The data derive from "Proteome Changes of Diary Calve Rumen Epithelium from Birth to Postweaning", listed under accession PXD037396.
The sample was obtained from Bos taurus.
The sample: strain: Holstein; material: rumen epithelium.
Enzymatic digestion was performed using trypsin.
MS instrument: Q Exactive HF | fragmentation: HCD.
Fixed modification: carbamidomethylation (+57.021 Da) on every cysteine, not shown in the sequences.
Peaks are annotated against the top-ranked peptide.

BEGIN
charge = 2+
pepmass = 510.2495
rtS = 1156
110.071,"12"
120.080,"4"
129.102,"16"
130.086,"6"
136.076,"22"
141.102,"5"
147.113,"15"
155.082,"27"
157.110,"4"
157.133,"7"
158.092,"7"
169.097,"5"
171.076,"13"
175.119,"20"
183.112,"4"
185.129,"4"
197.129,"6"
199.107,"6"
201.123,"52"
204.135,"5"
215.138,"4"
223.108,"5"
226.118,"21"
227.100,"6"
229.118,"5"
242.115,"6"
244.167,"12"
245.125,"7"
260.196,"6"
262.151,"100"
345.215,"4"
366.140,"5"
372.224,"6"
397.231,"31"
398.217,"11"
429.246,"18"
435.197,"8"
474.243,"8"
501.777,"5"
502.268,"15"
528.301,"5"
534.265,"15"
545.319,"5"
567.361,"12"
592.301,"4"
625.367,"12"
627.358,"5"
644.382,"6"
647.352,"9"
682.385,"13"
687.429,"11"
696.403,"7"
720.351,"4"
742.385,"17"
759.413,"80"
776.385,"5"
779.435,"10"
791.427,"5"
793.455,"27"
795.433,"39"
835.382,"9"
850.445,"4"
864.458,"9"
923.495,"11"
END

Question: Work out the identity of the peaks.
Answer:
| m/z | ion |
|---|---|
| 262.151 | y2 |
| 175.119 | y1 |
| 835.382 | y7 |
| 158.092 | y1-NH3 |
| 157.133 | a2 |
| 245.125 | y2-NH3 |
| 185.129 | b2 |
| 157.110 | y1-H2O |
| 720.351 | y6 |

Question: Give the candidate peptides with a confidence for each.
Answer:
- ALDLESESR (confidence 0.90)